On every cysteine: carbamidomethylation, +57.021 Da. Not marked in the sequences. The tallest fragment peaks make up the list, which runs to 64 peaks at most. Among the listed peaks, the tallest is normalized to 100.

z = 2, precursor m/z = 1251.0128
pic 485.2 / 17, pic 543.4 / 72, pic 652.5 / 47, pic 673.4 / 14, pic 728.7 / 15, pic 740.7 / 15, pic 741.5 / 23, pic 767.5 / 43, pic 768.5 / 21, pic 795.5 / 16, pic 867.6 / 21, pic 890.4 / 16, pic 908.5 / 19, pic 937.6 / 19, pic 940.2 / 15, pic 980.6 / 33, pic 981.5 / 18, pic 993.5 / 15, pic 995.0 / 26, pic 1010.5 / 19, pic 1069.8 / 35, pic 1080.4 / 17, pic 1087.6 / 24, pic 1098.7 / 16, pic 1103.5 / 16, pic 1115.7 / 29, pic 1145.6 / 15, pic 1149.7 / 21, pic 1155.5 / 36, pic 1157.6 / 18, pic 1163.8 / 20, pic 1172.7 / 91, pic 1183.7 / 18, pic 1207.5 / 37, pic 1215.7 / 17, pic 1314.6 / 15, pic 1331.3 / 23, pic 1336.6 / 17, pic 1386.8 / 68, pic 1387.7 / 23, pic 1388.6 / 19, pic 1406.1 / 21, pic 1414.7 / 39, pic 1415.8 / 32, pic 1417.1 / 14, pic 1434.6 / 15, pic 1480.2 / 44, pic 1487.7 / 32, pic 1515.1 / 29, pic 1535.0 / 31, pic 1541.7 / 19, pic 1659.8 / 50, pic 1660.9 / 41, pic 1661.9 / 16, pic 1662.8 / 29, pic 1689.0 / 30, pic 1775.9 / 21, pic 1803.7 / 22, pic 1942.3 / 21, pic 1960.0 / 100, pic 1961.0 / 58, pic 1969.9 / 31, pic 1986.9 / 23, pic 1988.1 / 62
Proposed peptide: none found

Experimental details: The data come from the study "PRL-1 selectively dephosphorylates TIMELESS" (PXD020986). Derived from Drosophila melanogaster. The protease used was trypsin. The instrument was LTQ Orbitrap Elite, and the fragmentation method was CID. Fragment tolerance: 0.5 m/z.